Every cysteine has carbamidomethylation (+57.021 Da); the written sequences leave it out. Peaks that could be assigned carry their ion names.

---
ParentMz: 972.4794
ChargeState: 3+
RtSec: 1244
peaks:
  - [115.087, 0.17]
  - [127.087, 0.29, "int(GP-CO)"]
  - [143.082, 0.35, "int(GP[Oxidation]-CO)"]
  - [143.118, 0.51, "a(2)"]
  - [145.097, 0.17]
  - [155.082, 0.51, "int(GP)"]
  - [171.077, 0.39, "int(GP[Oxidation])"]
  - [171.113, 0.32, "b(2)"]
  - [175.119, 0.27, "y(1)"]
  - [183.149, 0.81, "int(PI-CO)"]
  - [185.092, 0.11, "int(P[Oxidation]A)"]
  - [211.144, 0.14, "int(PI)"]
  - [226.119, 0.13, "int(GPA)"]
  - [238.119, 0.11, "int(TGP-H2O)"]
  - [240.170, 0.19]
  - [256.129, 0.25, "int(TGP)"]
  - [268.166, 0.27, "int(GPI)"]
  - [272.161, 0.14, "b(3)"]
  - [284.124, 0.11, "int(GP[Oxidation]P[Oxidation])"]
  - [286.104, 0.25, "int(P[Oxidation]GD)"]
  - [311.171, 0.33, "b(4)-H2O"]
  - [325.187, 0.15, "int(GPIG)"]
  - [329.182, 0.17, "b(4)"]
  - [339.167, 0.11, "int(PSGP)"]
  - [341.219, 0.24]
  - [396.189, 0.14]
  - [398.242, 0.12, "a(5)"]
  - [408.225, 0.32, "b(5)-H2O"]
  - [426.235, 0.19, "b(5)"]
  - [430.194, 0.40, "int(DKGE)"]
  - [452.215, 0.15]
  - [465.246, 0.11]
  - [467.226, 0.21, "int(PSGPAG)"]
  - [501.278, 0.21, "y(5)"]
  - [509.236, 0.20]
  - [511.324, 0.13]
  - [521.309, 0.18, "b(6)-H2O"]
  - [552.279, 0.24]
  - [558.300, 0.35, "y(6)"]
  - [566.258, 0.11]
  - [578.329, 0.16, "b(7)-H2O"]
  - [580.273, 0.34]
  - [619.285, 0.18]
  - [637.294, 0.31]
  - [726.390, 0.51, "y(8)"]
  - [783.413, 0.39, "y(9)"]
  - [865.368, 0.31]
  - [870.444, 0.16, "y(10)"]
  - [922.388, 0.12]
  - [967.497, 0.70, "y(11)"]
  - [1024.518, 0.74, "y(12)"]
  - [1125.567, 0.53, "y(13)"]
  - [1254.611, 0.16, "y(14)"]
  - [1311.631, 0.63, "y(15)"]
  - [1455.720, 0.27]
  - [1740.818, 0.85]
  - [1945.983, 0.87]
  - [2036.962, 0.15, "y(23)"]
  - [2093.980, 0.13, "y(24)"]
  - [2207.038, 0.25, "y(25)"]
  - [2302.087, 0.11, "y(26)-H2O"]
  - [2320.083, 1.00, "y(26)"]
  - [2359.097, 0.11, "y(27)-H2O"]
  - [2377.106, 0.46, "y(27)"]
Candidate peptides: {"GLTGPIGP[Oxidation]P[Oxidation]GP[Oxidation]AGAP[Oxidation]GDKGETGPSGPAGPTGAR": "35%"}
Measured neutral mass: 2914.416 Da

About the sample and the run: Source species: Equus caballus. Laser capture microdissection of frozen SDFT sections; RapiGest solubilisation, trypsin digestion; UltiMate 3000 nanoLC on a 1 h gradient coupled to Q Exactive; label-free quantification in PEAKS. The sample: material: superficial digital flexor tendon fascicles; time: 1-2 years. Digestion of the proteins employed trypsin. Instrument: Q Exactive.